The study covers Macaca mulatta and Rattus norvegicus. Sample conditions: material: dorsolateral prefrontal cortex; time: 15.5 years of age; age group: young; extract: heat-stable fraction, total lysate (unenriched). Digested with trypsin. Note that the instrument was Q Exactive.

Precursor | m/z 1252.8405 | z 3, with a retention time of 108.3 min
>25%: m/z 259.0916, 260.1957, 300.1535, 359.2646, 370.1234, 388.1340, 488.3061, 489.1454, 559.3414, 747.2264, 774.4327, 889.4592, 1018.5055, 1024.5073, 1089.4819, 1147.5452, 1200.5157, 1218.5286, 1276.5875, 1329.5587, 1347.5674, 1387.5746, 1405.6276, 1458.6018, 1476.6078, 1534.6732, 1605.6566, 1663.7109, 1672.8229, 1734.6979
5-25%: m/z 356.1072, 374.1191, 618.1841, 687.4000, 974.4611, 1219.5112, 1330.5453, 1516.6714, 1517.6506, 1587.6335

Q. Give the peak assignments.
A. 259.0916 -> int(EE); 260.1957 -> y2; 300.1535 -> b3; 356.1072 -> int(EED-H2O); 359.2646 -> y3; 370.1234 -> int(EEE-H2O); 374.1191 -> int(EED); 388.1340 -> int(EEE); 488.3061 -> y4; 489.1454 -> int(EEDD); 559.3414 -> y5; 687.4000 -> y6; 774.4327 -> y7; 889.4592 -> y8; 974.4611 -> b8; 1018.5055 -> y9; 1089.4819 -> b9; 1147.5452 -> y10; 1200.5157 -> b10-H2O; 1218.5286 -> b10; 1276.5875 -> y11; 1329.5587 -> b11-H2O; 1330.5453 -> b11-NH3; 1347.5674 -> b11; 1405.6276 -> y12; 1458.6018 -> b12-H2O; 1476.6078 -> b12; 1516.6714 -> y13-H2O; 1517.6506 -> y13-NH3; 1534.6732 -> y13; 1587.6335 -> b13-H2O; 1605.6566 -> b13; 1663.7109 -> y14; 1734.6979 -> b14

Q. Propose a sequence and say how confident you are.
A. ELGYPREEDEEEEEDDEEEEEEEDSQAEVLK
Certainty: near certain, 99%

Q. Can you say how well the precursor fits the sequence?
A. Taking 1252.8398 as the calculated m/z, the error equals +0.5 ppm.

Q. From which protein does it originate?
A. Protein phosphatase 1 regulatory subunit 1B (PPP1R1B, A0A5F8AVN2, Macaca mulatta), residues 176 to 206 (other genes whose proteins hold it: 2).

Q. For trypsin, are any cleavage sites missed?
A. Missed sites: 1, after R6.